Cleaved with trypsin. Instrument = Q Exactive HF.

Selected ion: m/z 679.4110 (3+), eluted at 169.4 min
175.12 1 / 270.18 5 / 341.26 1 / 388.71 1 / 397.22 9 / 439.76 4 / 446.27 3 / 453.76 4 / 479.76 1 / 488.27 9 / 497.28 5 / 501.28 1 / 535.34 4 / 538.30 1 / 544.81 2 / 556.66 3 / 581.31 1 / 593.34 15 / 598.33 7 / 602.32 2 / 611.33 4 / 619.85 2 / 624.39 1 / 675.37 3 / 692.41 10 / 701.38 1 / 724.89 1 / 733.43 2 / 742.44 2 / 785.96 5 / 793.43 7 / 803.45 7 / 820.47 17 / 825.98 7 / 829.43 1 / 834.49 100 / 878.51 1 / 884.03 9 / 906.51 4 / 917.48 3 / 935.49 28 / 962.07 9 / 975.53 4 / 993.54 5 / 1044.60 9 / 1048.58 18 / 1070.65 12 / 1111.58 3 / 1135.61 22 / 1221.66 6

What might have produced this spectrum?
{"LGVVPSGLLRPIVHPPTQR": 0.99}

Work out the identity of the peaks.
ion	m/z
y1	175.12
b3	270.18
y4	501.28
y5-NH3	581.31
y5	598.33
internal PSGLLR	624.39
y13 2+	742.44
y14 2+	785.96
y15-NH3 2+	825.98
y15 2+	834.49
y16 2+	884.03
y18 2+	962.07
y9	1044.60

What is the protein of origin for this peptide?
60S ribosomal protein L13 (TGVEG_263050, A0A125YII2, Toxoplasma gondii), residues 188 to 206; the same sequence is also encoded elsewhere (other genes: 1).